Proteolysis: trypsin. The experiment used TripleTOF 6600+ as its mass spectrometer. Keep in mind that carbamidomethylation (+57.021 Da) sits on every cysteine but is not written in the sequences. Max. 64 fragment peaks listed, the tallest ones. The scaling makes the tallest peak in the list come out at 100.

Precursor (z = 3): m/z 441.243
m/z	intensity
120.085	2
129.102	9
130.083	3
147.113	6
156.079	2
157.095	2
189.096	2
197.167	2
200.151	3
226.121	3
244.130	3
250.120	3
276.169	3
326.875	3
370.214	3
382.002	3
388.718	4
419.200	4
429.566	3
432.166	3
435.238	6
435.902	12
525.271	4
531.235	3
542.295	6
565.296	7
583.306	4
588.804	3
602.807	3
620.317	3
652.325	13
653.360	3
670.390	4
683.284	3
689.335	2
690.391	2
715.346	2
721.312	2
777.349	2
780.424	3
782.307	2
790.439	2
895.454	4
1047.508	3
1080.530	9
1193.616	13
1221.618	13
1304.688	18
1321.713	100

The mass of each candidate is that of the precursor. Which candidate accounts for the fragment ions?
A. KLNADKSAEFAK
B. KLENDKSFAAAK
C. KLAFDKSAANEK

Choose A, KLNADKSAEFAK. Matched b and y ions by option: 9 for A, 3 for B and 4 for C.

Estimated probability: 99%
Peak identities: 147.113 y1, 565.296 y5, 652.325 y6, 780.424 y7, 895.454 y8, 1080.530 y10, 1193.616 y11, 542.295 b5, 670.390 b6, 129.102 y1-H2O, 588.804 y11-NH3(2+), 525.271 b5-NH3, 653.360 b6-NH3, 370.214 b7-H2O(2+), 435.238 p-H2O(3+), 1321.713 p